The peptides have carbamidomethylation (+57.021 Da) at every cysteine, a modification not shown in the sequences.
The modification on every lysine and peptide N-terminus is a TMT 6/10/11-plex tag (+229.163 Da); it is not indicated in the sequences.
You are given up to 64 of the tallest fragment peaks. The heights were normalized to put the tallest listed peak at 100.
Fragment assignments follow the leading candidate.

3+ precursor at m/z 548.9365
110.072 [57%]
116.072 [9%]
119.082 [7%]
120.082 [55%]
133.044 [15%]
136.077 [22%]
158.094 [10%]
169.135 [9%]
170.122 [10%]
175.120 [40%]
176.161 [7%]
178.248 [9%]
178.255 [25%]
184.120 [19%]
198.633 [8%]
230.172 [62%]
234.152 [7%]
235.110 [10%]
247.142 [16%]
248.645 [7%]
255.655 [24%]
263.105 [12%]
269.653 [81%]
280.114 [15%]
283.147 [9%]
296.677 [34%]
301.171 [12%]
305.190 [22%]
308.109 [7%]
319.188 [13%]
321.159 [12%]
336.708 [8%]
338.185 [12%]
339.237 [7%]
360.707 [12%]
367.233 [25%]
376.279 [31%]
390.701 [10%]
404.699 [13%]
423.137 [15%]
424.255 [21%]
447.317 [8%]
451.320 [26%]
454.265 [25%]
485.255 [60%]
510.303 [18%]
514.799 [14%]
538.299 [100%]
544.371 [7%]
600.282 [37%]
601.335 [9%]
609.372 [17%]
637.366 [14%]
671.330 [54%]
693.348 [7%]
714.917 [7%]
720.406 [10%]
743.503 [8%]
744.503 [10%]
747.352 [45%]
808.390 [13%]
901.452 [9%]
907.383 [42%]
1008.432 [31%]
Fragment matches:
- 175.120: y_1 +R
- 338.185: y_2 +Y
- 485.255: y_3 +F
- 600.282: y_4 +D
- 747.352: y_5 +F
- 907.383: y_6 +C
- 1008.432: y_7 +T
- 367.233: b_1 +H
- 184.120: b_1²⁺
- 424.255: b_2 +G
- 538.299: b_3 +N
- 269.653: b_3²⁺
- 637.366: b_4 +V
- 319.188: b_4²⁺
- 158.094: y_1-NH3
- 321.159: y_2-NH3
- 720.406: b_5-H2O
- 360.707: b_5-H2O²⁺
- 339.237: a_1
- 510.303: a_3
- 609.372: a_4
- 235.110: FD-CO internal
- 263.105: FD internal
- 280.114: CF-CO internal
- 308.109: CF internal
- 423.137: CFD internal
- 110.072: H immonium
- 120.082: F immonium
- 133.044: C(cam) immonium
- 136.077: Y immonium
- 230.172: cleaved tag
Call: HGNVTCFDFYR
Confidence: 99%
Modifications: only the fixed ones | Theoretical neutral mass: 1643.7718 Da | Precursor error: +9.7 ppm | Backbone bonds with an ion: 10 of 10 | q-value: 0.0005 | Protein match: Isocitrate/isopropylmalate dehydrogenase (Dhaf_1796, B8FQF2) | Protein positions: 197-207 | Neutral mass: 1643.788 Da | Residues the ladder does not order: none

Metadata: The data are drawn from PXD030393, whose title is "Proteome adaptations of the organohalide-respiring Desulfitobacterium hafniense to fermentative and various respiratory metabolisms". Sample: Desulfitobacterium hafniense DCB-2. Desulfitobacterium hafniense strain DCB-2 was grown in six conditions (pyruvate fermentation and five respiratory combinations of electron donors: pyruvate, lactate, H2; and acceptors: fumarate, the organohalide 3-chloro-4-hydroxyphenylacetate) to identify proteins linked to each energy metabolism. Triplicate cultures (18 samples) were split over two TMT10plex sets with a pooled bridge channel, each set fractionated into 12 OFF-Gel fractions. Enzyme used for proteolysis: trypsin. How were the spectra acquired? On Orbitrap Fusion Lumos, using HCD.